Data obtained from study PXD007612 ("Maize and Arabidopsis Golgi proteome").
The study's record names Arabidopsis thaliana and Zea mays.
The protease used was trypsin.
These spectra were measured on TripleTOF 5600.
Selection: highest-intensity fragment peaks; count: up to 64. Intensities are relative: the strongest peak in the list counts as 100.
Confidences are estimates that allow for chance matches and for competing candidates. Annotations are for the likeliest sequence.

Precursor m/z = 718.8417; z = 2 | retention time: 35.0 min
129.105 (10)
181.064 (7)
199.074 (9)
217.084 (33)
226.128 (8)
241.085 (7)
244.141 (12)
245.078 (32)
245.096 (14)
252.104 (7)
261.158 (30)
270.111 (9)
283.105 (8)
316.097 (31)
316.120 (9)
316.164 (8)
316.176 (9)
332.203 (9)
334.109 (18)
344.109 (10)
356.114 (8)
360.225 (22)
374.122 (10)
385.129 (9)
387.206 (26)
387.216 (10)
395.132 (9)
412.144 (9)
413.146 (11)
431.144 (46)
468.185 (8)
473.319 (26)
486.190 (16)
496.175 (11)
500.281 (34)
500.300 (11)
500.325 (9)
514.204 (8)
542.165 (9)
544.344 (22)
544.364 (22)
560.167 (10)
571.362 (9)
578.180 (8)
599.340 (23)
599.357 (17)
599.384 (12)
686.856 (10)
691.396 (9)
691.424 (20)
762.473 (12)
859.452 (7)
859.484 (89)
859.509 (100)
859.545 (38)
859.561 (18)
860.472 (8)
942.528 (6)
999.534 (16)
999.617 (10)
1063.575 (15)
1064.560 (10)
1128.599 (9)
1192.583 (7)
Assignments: 261.158 is y2 | 360.225 is y3 | 473.319 is y4 | 544.344 is y5 | 691.424 is y6 | 762.473 is y7 | 859.509 is y8 | 1063.575 is y10 | 1192.583 is y11 | 245.078 is b2 | 374.122 is b3 | 431.144 is b4 | 578.180 is b5 | 129.105 is y1-H2O | 1128.599 is y11-CH4SO | 356.114 is b3-H2O | 413.146 is b4-H2O | 560.167 is b5-H2O | 217.084 is a2 | 686.856 is precursor-CH4SO++ | 316.097 is int EGM(ox)-H2O | 316.120 is int EEG | 316.164 is int PAF | 332.203 is int FAL | 334.109 is int EGM(ox) | 387.206 is int PAFA | 599.357 is int PAFALV
Candidate: DEEGM(ox)PAFALVNK, probability 99%
Modifications: oxidation on M5
Calculated mass: 1435.6653 Da
Mass error: +2.4 ppm
Matched intensity: 52%
Cleavages seen: 10 of 12
Residues the ladder does not order: D1-E2, N12-K13